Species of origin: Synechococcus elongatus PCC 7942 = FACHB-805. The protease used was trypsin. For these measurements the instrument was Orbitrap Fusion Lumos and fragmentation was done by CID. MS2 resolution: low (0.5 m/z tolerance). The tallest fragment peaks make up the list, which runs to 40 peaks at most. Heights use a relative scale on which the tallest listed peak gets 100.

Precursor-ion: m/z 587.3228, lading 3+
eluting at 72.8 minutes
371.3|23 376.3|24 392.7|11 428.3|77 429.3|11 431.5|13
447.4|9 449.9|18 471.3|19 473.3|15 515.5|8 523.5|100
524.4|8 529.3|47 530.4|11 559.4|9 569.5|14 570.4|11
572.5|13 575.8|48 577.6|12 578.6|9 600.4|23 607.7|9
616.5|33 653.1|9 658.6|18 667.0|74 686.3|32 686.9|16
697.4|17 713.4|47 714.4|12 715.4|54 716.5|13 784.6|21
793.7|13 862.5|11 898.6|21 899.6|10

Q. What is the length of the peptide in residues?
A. The peptide is 14 residues long.

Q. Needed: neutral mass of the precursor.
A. By the relation M = (m/z − 1.00728) × 3, M is 1758.947 Da.

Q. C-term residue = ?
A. R (arginine).

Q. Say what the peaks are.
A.
371.3	y_3 +PVR
428.3	y_4 +G
529.3	y_5 +T
600.4	y_6 +A
715.4	y_7 +D
862.5	y_8 +F
471.3	b_2 +(+229.16)-QI
713.4	b_4 +LE
898.6	b_6 +AN
523.5	b_7^2+ +F
616.5	b_9^2+ +DA
667.0	b_10^2+ +T
793.7	b_13^2+ +GPV
784.6	b_5 or b_13-18^2+
429.3	y_4 isotope
530.4	y_5 isotope
714.4	b_4 isotope
716.5	y_7 isotope
899.6	b_6 isotope

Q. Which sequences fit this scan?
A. (+229.16)-QILEANFDATGPVR (prob. 99%)

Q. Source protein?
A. DNA-binding domain-containing protein (Synpcc7942_0966, Q31PM3), residues 65 to 78 (other genes whose proteins hold it: 1).